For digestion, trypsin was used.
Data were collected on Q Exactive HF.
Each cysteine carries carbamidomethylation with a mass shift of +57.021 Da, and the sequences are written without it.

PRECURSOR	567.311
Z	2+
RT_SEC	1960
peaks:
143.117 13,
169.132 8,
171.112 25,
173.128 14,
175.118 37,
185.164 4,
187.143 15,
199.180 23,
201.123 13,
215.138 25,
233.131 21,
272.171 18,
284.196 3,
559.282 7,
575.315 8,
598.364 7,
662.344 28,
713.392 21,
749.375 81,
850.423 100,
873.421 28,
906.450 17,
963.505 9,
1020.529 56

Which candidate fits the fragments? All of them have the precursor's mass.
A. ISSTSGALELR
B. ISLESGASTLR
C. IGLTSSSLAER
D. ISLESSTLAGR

Candidate C: IGLTSSSLAER. Matched fragment ions of the b and y series: 3 for A, 3 for B, 9 for C and 3 for D.

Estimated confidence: almost certain, 99%
Fragment matches:
m/z 143.117: a2
m/z 171.112: b2
m/z 173.128: internal SL-CO
m/z 175.118: y1
m/z 187.143: internal LT-CO
m/z 201.123: internal SL
m/z 215.138: internal LT
m/z 284.196: b3
m/z 575.315: y5
m/z 662.344: y6
m/z 749.375: y7
m/z 850.423: y8
m/z 963.505: y9
m/z 1020.529: y10